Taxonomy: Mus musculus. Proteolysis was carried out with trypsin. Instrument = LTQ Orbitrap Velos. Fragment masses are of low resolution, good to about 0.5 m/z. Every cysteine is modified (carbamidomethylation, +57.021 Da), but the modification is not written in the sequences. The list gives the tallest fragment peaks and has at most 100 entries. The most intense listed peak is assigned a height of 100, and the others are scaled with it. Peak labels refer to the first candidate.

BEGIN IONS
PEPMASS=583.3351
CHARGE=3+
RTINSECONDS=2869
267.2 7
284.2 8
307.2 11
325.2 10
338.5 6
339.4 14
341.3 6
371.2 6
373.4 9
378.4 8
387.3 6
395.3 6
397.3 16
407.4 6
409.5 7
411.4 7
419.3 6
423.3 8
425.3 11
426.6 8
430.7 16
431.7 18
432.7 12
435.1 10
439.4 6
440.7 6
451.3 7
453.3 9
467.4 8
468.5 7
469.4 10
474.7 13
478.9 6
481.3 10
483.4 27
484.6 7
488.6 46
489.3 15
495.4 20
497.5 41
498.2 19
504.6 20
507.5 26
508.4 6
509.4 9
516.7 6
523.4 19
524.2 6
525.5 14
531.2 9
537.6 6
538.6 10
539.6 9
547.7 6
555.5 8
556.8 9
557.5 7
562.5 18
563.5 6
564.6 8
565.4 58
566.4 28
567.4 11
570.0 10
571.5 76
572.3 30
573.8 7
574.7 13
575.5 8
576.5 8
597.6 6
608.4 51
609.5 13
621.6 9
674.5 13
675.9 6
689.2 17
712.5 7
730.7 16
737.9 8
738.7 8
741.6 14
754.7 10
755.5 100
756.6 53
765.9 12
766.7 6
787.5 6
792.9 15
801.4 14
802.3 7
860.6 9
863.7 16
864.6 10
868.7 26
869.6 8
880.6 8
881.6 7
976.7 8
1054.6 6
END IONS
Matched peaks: 755.5 [y(6)+], 756.6 [y(6)+ 13C], 608.4 [y(5)+], 488.6 [b(8)-H2O++], 497.5 [b(8)++], 868.7 [y(7)+], 507.5 [y(4)+], 609.5 [y(5)+ 13C], 435.1 [y(7)++], 621.6 [b(10)++], 576.5 [y(9)++], 869.6 [y(7)+ 13C], 467.4 [b(4)-NH3+], 880.6 [b(7)+], 1054.6 [y(8)+], 508.4 [y(4)+ 13C], 597.6 [b(5)+]
Hits: {"QLKNLPWLFTFNVK": 0.99}
PTMs: none; Chemical formula: C86H130N20O19; Calculated monoisotopic mass: 1746.9821 Da; Bond coverage: 6 of 13; Species: Mus musculus; Precursor neutral mass: 1746.983 Da; Order not fixed by the main ion series: Q1-L5, F11-K14